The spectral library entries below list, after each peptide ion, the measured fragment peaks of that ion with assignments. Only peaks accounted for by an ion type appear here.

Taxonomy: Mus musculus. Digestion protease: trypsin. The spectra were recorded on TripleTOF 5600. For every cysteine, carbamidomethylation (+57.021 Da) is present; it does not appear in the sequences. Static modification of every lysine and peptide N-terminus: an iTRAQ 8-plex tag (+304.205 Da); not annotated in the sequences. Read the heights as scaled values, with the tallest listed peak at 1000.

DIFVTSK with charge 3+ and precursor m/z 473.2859
183.113;20 = internal VT-H2O, 201.125;23 = internal VT, 305.212;66 = whole tag
392.239;19 = a(1), 420.237;1000 = b(1), 451.318;186 = y(1)
505.326;108 = a(2), 533.323;537 = b(2), 538.351;174 = y(2)
621.396;26 = y(3)-H2O, 639.394;208 = y(3), 652.393;99 = a(3)
680.386;317 = b(3), 738.471;37 = y(4), 751.462;19 = a(4)
779.458;29 = b(4)
Match confidence: 0.99

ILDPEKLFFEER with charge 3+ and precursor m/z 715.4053
175.117;498 = y(1), 304.164;410 = y(2), 580.278;176 = y(4)
646.412;1000 = b(3), 727.341;360 = y(5), 840.422;293 = y(6)
1498.808;909 = y(9)
Match confidence: 0.95